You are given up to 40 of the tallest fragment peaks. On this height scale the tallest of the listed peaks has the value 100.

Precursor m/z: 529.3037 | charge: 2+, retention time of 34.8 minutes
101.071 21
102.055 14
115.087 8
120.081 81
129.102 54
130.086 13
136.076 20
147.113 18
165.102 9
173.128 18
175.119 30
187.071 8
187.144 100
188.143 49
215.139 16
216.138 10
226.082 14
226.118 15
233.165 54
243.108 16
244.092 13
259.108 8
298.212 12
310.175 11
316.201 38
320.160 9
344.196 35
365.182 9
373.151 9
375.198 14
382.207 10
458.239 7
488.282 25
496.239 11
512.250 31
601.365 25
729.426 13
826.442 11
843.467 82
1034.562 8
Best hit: TINQLLAER 99%
Theoretical neutral mass: 1056.5928 Da
Backbone bonds with an ion: 6 of 8
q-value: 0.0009
Measured neutral mass: 1056.593 Da
Cleavage: one end was not made by the enzyme
Peak identities:
101.071 21 immonium Q
102.055 14 immonium E
115.087 8 unknown
120.081 81 unknown
129.102 54 unknown
130.086 13 unknown
136.076 20 unknown
147.113 18 unknown
165.102 9 unknown
173.128 18 unknown
175.119 30 y1
187.071 8 unknown
187.144 100 a2
188.143 49 unknown
215.139 16 b2
216.138 10 unknown
226.082 14 unknown
226.118 15 unknown
233.165 54 unknown
243.108 16 unknown
244.092 13 unknown
259.108 8 unknown
298.212 12 internal LLA
310.175 11 unknown
316.201 38 unknown
320.160 9 unknown
344.196 35 unknown
365.182 9 unknown
373.151 9 unknown
375.198 14 y3
382.207 10 unknown
458.239 7 unknown
488.282 25 y4
496.239 11 unknown
512.250 31 unknown
601.365 25 y5
729.426 13 y6
826.442 11 y7-NH3
843.467 82 y7
1034.562 8 unknown

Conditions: Species listed for the study: Homo sapiens and Mycobacterium tuberculosis H37Rv. Conditions of this sample: material: exhaled breath condensate; extract: total protein, trypsin digest. Peptides were produced with trypsin as the protease. MS used: Q Exactive HF-X.